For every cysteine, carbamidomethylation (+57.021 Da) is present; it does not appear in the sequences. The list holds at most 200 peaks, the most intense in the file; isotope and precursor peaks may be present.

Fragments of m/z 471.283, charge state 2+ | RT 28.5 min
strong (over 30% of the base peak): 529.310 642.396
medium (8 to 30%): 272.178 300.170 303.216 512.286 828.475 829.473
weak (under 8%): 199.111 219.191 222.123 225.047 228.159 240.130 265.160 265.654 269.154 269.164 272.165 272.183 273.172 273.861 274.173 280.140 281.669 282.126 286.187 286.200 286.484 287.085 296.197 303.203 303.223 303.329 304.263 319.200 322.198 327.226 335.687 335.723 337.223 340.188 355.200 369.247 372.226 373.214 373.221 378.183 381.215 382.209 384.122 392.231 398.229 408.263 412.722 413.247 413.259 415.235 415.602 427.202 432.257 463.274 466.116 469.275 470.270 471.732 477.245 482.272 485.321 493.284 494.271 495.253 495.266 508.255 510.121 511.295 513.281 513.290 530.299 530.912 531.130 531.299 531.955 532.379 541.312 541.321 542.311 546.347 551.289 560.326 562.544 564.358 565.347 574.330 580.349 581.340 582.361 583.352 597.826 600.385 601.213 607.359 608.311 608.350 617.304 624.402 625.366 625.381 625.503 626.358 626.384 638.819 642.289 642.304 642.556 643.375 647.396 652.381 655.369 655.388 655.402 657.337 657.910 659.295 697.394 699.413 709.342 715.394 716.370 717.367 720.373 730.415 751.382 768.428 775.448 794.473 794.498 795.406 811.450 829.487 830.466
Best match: IWLPEKR
Posterior probability: 0.99
Close rivals: none
Mods: none | Cleavages seen: 5 of 6 | Measured neutral mass: 940.551 Da | Residues whose order the peaks leave open: K6-R7
Fragment annotation: 265.16 (y4++) | 272.18 (a2) | 286.19 (y2-NH3) | 300.17 (b2) | 303.22 (y2) | 340.19 (int(LPE)) | 355.20 (int(PEK)) | 413.26 (b3) | 415.24 (y3-NH3) | 432.26 (y3) | 511.30 (y4-H2O) | 512.29 (y4-NH3) | 513.29 (y4-NH3 13C) | 529.31 (y4) | 625.37 (y5-NH3) | 642.40 (y5) | 811.45 (y6-NH3) | 828.48 (y6) | 829.47 (y6 13C)

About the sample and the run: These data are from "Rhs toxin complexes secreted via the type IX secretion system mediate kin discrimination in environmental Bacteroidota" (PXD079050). Organism(s): Chryseobacterium nematophagum. The sample: material: culture supernatant (secreted proteins); genotype: wild type; time: overnight culture; extract: TCA precipitation. Proteolysis: trypsin. Mass spectrometer: timsTOF HT.